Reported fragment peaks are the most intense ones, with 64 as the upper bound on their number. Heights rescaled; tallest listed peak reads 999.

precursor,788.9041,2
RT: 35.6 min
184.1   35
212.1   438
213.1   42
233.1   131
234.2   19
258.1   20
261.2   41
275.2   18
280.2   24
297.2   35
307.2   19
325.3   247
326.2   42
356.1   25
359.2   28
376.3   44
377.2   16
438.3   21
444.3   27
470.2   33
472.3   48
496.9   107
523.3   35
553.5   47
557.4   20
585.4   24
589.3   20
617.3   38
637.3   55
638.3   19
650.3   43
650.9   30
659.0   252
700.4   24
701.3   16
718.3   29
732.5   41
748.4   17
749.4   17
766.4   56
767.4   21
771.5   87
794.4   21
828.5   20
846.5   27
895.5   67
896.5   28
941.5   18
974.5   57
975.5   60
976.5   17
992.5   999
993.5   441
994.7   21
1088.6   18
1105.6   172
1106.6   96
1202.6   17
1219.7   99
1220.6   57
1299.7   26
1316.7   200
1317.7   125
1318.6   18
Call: IFPNLPEENFTQK (99%)
Modifications: none | Molecular formula: C73H109N17O22 | Calculated mass: 1575.7933 Da | Mass error: +0.2 ppm | Intensity explained: 71% | Order not fixed by the main ion series: Q12-K13
Peak annotations:
m/z 275.2: y2
m/z 376.3: y3
m/z 523.3: y4
m/z 637.3: y5
m/z 766.4: y6
m/z 895.5: y7
m/z 992.5: y8
m/z 496.9: y8^2
m/z 1105.6: y9
m/z 553.5: y9^2
m/z 1219.7: y10
m/z 1316.7: y11
m/z 659.0: y11^2
m/z 732.5: y12^2
m/z 261.2: b2
m/z 472.3: b4
m/z 585.4: b5
m/z 258.1: y2-NH3
m/z 359.2: y3-NH3
m/z 748.4: y6-H2O
m/z 974.5: y8-H2O
m/z 975.5: y8-NH3
m/z 1299.7: y11-NH3
m/z 794.4: b7-NH3
m/z 233.1: a2
m/z 444.3: a4
m/z 377.2: y3 isotope
m/z 638.3: y5 isotope
m/z 767.4: y6 isotope
m/z 896.5: y7 isotope
m/z 976.5: y8-NH3 isotope
m/z 993.5: y8 isotope
m/z 1106.6: y9 isotope
m/z 1220.6: y10 isotope
m/z 1317.7: y11 isotope

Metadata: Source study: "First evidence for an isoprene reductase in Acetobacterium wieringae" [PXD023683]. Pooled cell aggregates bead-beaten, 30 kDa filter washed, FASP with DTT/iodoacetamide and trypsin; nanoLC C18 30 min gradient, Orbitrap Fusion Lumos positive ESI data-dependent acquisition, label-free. Conditions of this sample: organism: enrichment culture (Acetobacterium wieringae and Comamonas sp.); material: cells; medium: H2/bicarbonate minimal medium; treatment: no isoprene; time: 10 days. Protease for the digest: trypsin. Spectra were recorded on Orbitrap Fusion Lumos using HCD fragmentation. Expect fragment mass errors of up to 0.5 m/z.